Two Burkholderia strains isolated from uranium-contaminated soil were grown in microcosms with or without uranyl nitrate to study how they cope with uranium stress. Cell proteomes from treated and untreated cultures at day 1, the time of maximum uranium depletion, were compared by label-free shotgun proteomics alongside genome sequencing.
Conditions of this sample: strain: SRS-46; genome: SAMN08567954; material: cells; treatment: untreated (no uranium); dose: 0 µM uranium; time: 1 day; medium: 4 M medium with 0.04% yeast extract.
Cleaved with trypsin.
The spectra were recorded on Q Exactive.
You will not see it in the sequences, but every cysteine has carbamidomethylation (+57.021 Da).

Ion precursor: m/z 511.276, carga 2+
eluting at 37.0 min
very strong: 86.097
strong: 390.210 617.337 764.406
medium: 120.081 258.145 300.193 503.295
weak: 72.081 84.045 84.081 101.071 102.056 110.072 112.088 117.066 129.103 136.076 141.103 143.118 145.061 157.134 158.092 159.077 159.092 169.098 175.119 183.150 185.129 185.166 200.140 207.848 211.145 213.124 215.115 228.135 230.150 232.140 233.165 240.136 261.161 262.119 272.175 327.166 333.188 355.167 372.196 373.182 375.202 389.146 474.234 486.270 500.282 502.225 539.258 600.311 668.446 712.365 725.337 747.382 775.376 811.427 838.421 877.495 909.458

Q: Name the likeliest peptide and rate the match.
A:
* SGIFNLGTGR (confidence 0.99)

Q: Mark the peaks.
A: immonium L/I = 86.10, y7 = 764.41, y4 = 390.21, y6 = 617.34, y5 = 503.30, immonium F = 120.08, b3 = 258.15, internal FN = 262.12, y1 = 175.12, y6-NH3 = 600.31, y3 = 333.19, internal IF-CO = 233.17, y7-NH3 = 747.38, b2 = 145.06, b5-NH3 = 502.23, y2 = 232.14, internal IFN = 375.20, y4-NH3 = 373.18, y1-NH3 = 158.09, a3 = 230.15, y2-NH3 = 215.12, a2 = 117.07, y8 = 877.50, y4-H2O = 372.20, internal NL = 228.14, internal NL-CO = 200.14, internal GT = 159.08, internal IF = 261.16, b3-H2O = 240.14, immonium R-NH3 = 112.09, y5-NH3 = 486.27

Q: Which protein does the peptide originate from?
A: ADP-L-glycero-D-manno-heptose-6-epimerase (rfaD, A0AA88Z3B3, Burkholderia cepacia), residues 235 to 244; number of other genes with the same peptide: 3.